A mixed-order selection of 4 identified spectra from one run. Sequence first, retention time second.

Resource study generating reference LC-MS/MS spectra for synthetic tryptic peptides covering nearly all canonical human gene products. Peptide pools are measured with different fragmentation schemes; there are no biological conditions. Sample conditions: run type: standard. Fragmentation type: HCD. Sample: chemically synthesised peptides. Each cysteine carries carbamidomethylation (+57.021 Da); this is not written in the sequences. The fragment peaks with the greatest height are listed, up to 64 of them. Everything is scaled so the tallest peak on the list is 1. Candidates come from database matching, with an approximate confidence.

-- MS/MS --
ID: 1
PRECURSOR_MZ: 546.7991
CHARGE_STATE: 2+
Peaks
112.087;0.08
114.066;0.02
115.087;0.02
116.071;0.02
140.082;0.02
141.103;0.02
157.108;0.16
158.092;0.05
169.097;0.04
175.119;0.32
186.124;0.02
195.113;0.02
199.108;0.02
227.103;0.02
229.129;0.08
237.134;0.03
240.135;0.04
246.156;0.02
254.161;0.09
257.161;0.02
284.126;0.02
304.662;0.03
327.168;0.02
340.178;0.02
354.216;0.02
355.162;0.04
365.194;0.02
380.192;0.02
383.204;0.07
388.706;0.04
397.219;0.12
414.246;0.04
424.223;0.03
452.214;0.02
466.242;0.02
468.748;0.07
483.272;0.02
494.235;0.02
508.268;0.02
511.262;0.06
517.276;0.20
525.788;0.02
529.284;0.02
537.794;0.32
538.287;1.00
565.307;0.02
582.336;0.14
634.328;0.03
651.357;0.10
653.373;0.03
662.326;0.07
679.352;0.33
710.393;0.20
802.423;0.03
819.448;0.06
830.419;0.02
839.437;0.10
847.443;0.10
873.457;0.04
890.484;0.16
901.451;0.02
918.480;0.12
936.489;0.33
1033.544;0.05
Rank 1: RPEGAPAPAAR (99%)
Annotation:
ion	m/z
imm. R-NH3	112.087
int. AP-CO	141.103
y1-H2O	157.108
y1-NH3	158.092
int. AP	169.097
y1	175.119
int. PE-CO	199.108
int. PE	227.103
y2-NH3	229.129
b2-NH3	237.134
int. APA	240.135
y2	246.156
b2	254.161
int. PEG	284.126
b6(2+)	304.662
b7(2+)	340.178
int. PEGA	355.162
b3-H2O	365.194
b8-NH3(2+)	380.192
b3	383.204
b8(2+)	388.706
y4-NH3	397.219
y4	414.246
b9(2+)	424.223
int. PEGAP	452.214
y10(2+)	468.748
b5-NH3	494.235
b5	511.262
prec-H2O(2+)	537.794
prec-NH3(2+)	538.287
y6-NH3	565.307
y6	582.336
a7	651.357
y7	653.373
b7-NH3	662.326
b7	679.352
y8	710.393
a9	819.448
b9-NH3	830.419
y9	839.437
b9	847.443
a10	890.484
b10-NH3	901.451
b10	918.480
y10	936.489
tR = 11.4 min

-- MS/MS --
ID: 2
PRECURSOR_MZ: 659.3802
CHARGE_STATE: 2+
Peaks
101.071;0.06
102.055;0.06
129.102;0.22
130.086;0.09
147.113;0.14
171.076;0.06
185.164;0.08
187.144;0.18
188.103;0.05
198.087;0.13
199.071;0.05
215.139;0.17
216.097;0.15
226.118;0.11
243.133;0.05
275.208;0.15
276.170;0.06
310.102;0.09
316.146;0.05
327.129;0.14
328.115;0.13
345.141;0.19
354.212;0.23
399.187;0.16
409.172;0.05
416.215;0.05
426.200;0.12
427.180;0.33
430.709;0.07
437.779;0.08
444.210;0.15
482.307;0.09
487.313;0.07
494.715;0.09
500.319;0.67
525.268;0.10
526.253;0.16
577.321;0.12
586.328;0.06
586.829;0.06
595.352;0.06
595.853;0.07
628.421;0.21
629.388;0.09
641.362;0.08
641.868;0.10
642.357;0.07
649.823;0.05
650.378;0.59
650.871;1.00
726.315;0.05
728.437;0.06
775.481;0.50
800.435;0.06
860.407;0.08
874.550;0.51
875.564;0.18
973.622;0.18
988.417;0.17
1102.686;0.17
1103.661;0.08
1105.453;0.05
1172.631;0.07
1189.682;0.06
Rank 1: QSEVVFKPQKK (99%)
Annotation:
ion	m/z
a1	101.071
imm. E	102.055
y1-H2O	129.102
y1-NH3	130.086
y1	147.113
a2	188.103
b2-H2O	198.087
b2-NH3	199.071
b2	216.097
int. PQ	226.118
y2	275.208
int. FK	276.170
b3-H2O	327.129
b3-NH3	328.115
b3	345.141
int. KPQ	354.212
a4	416.215
b4-H2O	426.200
b4-NH3	427.180
y7(2+)	437.779
b4	444.210
y4-H2O	482.307
y8(2+)	487.313
y4	500.319
b5-H2O	525.268
b5-NH3	526.253
b10-H2O(2+)	577.321
b10(2+)	586.328
b10(2+) 13C	586.829
y10(2+)	595.352
y10(2+) 13C	595.853
prec-H2O(2+)	650.378
prec-NH3(2+)	650.871
y6	775.481
b7-H2O	800.435
y7	874.550
y8	973.622
y10	1189.682
tR = 16.1 min

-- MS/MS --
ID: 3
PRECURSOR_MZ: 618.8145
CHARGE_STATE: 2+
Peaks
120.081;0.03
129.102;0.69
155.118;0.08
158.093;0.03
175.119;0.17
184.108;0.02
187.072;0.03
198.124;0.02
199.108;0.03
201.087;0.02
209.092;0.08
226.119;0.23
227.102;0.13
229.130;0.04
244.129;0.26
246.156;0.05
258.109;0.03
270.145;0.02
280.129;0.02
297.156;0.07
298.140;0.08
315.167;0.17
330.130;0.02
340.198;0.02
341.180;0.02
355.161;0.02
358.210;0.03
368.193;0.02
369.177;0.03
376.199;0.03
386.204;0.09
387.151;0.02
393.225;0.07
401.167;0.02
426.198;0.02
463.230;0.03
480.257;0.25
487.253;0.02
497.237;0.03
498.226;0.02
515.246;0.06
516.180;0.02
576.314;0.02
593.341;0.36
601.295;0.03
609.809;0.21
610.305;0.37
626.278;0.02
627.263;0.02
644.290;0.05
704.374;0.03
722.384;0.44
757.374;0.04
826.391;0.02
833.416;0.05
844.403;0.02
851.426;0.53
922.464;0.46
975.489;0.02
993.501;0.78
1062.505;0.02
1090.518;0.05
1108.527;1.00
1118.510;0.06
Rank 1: KDAAEELSFAR (99%)
Annotation:
ion	m/z
imm. F	120.081
y1-NH3	158.093
y1	175.119
int. DA	187.072
int. AE	201.087
b2-H2O	226.119
b2-NH3	227.102
y2-NH3	229.130
b2	244.129
y2	246.156
int. DAA	258.109
b3-H2O	297.156
b3-NH3	298.140
b3	315.167
int. AEE	330.130
a4	358.210
b4-H2O	368.193
b4-NH3	369.177
y3-NH3	376.199
b4	386.204
int. DAAE	387.151
y3	393.225
int. AAEE	401.167
y4-NH3	463.230
y4	480.257
a5	487.253
b5-H2O	497.237
b5	515.246
y5-NH3	576.314
y5	593.341
prec-H2O(2+)	609.809
prec-NH3(2+)	610.305
b6-H2O	626.278
b6-NH3	627.263
b6	644.290
y6-H2O	704.374
y6	722.384
b7	757.374
b8-H2O	826.391
y7-H2O	833.416
b8	844.403
y7	851.426
y8	922.464
y9-H2O	975.489
y9	993.501
b10	1062.505
y10-H2O	1090.518
y10	1108.527
tR = 28.4 min

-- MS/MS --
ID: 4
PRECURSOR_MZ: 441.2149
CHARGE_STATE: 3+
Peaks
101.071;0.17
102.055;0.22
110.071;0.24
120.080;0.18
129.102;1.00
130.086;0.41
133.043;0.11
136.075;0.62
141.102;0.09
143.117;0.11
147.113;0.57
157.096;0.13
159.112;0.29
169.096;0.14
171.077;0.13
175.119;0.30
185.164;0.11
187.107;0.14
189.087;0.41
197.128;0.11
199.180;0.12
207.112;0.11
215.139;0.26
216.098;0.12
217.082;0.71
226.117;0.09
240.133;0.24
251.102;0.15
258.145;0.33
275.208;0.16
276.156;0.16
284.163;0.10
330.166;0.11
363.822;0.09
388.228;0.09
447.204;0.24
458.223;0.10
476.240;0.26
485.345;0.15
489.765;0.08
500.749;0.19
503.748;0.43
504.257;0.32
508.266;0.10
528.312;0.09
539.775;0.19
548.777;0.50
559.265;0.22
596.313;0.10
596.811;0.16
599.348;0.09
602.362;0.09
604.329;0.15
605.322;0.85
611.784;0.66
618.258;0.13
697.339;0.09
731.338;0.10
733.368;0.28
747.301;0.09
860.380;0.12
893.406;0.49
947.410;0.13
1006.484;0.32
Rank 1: VSELCEKAEEK (99%)
Annotation:
ion	m/z
imm. E	102.055
y1-H2O	129.102
y1-NH3	130.086
imm. C(cam)	133.043
y1	147.113
a2	159.112
b2-H2O	169.096
b2	187.107
y2-H2O	258.145
y2	276.156
int. SEL	330.166
y7(2+)	447.204
y4-H2O	458.223
y4	476.240
y8(2+)	503.748
y9-H2O(2+)	559.265
y5	604.329
y10(2+)	611.784
y6	733.368
y7	893.406
y8	1006.484
tR = 16.9 min